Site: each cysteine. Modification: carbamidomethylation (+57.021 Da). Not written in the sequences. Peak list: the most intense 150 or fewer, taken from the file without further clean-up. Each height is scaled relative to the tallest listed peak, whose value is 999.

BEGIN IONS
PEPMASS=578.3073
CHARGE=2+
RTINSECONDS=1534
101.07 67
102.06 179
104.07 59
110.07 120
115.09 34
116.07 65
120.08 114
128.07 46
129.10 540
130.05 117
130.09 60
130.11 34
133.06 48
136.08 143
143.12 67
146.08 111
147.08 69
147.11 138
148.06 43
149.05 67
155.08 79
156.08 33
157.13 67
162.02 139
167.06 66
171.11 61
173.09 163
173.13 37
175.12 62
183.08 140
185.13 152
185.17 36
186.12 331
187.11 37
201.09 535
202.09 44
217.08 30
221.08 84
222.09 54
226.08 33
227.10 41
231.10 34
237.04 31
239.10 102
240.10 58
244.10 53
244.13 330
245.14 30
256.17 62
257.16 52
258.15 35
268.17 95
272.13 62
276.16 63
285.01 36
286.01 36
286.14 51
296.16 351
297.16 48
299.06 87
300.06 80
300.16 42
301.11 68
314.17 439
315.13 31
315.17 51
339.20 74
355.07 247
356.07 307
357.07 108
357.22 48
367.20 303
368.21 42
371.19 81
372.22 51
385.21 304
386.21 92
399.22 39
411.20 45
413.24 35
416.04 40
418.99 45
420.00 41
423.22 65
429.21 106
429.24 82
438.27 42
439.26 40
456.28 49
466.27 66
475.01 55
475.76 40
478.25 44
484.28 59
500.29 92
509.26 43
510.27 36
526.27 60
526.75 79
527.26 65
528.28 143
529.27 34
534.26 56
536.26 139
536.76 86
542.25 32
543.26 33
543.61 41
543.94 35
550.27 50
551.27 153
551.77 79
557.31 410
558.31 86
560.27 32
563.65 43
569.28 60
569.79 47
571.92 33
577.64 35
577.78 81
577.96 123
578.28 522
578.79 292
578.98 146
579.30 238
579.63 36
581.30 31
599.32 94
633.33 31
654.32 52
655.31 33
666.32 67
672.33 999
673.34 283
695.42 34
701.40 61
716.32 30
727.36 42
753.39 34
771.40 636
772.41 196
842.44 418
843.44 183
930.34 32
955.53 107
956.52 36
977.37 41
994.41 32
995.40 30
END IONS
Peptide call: EALAVDGAGKPGA (99%)
Mods: none
Backbone bonds with an ion: 10 of 12
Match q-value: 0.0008
Taxon: Homo sapiens
Precursor neutral mass: 1154.600 Da
Residues whose order the peaks leave open: E1-A2, G12-A13
Interpreted peaks:
* 102.06 = a1
* 143.12 = int. AV-CO
* 147.08 = y2
* 155.08 = int. PG
* 157.13 = int. AL-CO
* 171.11 = int. AV
* 173.09 = a2
* 183.08 = b2-H2O
* 185.13 = int. AL
* 186.12 = int. GK
* 201.09 = b2
* 202.09 = b2 iso1
* 244.10 = int. DGA
* 244.13 = y3
* 245.14 = y3 iso1
* 256.17 = int. ALA
* 257.16 = int. AGK
* 272.13 = int. VDG
* 286.14 = int. AVD
* 296.16 = b3-H2O
* 297.16 = b3-H2O iso1
* 301.11 = int. DGAG
* 314.17 = b3
* 315.17 = b3 iso1
* 357.22 = a4
* 367.20 = b4-H2O
* 372.22 = y4
* 385.21 = b4
* 386.21 = b4 iso1
* 399.22 = int. LAVD
* 429.24 = y5
* 466.27 = b5-H2O
* 484.28 = b5
* 500.29 = y6
* 557.31 = y7
* 558.31 = y7 iso1
* 569.79 = precursor-NH3++
* 654.32 = y8-H2O
* 655.31 = y8-NH3
* 672.33 = y8
* 673.34 = y8 iso1
* 727.36 = b8
* 753.39 = y9-H2O
* 771.40 = y9
* 772.41 = y9 iso1
* 842.44 = y10
* 843.44 = y10 iso1
* 955.53 = y11

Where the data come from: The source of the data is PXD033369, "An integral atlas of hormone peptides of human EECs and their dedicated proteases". Sample origin: Homo sapiens. Sample details: genotype: wild type. The workflow contained no protease digestion step. The mass spectrometer used for acquisition was Orbitrap Exploris 480.